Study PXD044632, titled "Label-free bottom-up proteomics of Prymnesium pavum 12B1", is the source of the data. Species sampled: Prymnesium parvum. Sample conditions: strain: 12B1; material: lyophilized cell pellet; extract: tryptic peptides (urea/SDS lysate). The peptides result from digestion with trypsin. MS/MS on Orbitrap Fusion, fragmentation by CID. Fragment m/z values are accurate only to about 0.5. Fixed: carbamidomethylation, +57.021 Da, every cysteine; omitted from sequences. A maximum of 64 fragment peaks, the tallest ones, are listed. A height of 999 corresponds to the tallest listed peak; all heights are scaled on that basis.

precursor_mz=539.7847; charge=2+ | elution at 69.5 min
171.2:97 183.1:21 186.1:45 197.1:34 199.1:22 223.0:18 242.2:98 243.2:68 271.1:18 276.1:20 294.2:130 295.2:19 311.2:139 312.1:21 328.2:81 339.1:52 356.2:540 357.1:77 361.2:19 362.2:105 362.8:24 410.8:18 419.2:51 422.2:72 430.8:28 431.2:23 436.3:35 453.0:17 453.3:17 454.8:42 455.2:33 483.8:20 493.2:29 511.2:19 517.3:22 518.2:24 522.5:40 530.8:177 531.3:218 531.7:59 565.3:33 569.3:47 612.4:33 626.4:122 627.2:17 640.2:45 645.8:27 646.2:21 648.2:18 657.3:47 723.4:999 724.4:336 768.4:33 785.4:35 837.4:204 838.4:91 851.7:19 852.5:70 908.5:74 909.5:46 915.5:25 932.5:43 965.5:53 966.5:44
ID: LGANPGFQFK
Reliability: 0.99
Runners-up: none
PTMs: none
Mass error: -5.4 ppm
Intensity explained: 73%
Bond coverage: 9 of 9
Order not fixed by the main ion series: none
Interpreted peaks: b2 (171.2), b3 (242.2), y2 (294.2), a4 (328.2), b4-NH3 (339.1), b4 (356.2), b4 isotope (357.1), y6^2 (362.2), y3 (422.2), b5 (453.3), y8^2 (454.8), b6-NH3 (493.2), prec-H2O^2 (530.8), y4 (569.3), y5 (626.4), y5 isotope (627.2), b7 (657.3), y6 (723.4), y6 isotope (724.4), b8-NH3 (768.4), b8 (785.4), y7 (837.4), y7 isotope (838.4), y8 (908.5), y8 isotope (909.5), b9-NH3 (915.5), b9 (932.5), y9 (965.5)